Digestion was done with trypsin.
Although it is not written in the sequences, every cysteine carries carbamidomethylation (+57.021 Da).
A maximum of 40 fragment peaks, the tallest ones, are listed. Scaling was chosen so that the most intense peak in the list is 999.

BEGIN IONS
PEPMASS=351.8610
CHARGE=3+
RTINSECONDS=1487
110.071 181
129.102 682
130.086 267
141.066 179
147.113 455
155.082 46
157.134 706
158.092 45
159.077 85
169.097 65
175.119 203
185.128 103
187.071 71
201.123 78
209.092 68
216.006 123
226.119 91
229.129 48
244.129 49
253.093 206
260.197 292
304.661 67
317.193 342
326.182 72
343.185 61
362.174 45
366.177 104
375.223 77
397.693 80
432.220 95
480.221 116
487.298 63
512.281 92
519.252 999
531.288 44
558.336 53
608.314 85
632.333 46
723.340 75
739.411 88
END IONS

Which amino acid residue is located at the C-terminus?
Lysine, symbol K.

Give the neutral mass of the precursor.
By the relation M = (m/z − 1.00728) × 3, M is 1052.561 Da.

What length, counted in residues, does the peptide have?
Its length is 9 residues.

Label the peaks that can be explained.
147.113: y1, 260.197: y2, 375.223: y3, 512.281: y4, 739.411: y6, 187.071: b2, 397.693: b7^2+, 129.102: y1-18, 130.086: y1-17, 159.077: a2, 366.177: int LHD, 480.221: int NLHD, 110.071: immonium H

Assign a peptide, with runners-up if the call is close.
ADKNLHDIK
Conf.: 0.99
Lower-ranked matches: none